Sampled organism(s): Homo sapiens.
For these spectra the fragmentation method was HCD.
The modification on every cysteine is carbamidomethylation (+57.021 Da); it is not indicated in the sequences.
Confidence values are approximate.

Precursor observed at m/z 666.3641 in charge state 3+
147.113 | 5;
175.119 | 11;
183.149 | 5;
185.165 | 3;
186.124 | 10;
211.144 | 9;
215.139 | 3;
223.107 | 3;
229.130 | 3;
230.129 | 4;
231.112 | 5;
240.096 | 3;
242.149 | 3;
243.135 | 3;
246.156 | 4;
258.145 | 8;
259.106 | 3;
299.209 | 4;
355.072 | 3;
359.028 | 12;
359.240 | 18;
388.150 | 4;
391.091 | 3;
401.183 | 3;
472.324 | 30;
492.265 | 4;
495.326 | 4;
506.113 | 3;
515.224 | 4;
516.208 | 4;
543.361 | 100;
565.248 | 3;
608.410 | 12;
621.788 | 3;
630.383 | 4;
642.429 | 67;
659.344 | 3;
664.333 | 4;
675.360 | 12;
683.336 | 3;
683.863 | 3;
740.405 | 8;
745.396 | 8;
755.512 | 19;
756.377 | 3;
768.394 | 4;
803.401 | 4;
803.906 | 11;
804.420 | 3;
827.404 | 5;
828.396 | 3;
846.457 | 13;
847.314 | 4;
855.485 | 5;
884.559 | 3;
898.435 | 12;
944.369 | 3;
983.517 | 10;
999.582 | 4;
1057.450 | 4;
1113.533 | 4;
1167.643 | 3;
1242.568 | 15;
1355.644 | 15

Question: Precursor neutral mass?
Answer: Applying (m/z − 1.00728) × 3 yields 1996.070 Da.

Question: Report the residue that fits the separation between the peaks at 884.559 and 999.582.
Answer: The step is 115.023; aspartate (D) has residue mass 115.027 and matches it.

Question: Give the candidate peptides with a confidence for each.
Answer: GKLPIVN[+0.9840]DCDELVAIIAR - 99%

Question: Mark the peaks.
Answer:
175.119  y1+
183.149  int. LP-CO
186.124  b2+
211.144  int. LP
215.139  int. EL-CO
229.130  y2-NH3+
243.135  int. EL
246.156  y2+
299.209  b3+
359.240  y3+
391.091  int. N[+0.9840]DC
472.324  y4+
543.361  y5+
608.410  b6+
621.788  b11++
642.429  y6+
755.512  y7+
884.559  y8+
999.582  y9+
1113.533  b10+
1242.568  b11+
1355.644  b12+

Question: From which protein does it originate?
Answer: Inosine-5'-monophosphate dehydrogenase 1 (IMPDH1, P20839), residues 207 to 224.

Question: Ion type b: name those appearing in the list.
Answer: b2, b3, b6, b10, b11 and b12.

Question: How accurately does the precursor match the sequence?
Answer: The computed m/z is 666.3627; the error is therefore +2.1 ppm.

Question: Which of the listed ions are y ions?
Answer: y1, y2, y3, y4, y5, y6, y7, y8 and y9.